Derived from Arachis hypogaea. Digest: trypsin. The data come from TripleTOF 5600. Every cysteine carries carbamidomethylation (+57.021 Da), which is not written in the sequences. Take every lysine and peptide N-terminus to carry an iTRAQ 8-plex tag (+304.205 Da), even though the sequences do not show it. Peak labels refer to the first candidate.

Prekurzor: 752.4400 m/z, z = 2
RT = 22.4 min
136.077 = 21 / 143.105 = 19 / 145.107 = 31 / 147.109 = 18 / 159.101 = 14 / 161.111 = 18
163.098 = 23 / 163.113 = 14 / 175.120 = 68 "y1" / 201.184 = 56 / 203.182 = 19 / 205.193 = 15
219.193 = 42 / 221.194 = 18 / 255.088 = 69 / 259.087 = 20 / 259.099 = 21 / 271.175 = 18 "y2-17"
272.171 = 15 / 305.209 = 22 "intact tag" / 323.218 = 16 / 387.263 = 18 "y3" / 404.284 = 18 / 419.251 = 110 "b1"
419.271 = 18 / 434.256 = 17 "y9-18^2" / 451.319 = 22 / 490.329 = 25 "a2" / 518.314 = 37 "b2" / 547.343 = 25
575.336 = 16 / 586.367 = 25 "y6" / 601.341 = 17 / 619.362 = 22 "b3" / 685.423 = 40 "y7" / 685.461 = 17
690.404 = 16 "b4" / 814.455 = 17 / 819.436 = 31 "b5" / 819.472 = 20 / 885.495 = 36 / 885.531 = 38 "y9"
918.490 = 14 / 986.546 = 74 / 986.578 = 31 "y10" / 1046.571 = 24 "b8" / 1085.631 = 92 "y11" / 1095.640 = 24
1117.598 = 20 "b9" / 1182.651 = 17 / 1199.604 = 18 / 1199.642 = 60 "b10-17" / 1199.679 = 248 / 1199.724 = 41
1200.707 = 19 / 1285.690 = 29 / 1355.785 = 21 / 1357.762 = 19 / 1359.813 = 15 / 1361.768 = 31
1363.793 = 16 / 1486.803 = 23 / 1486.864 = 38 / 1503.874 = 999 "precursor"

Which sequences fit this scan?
{"NVTAEVGAAVLR": "very strong, 99%"}

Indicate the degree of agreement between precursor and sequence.
Compared with the calculated m/z (752.4434), the error amounts to -4.6 ppm.

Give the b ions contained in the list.
b1, b2, b3, b4, b5, b8 and b9.

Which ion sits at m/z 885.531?
Identity of m/z 885.531: y9 - the last 9 residues (AEVGAAVLR), charge 1+.

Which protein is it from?
Malic enzyme (Ahy_B04g071946, A0A444ZM03), residues 592 to 603; the same sequence is also encoded elsewhere (other genes: 4).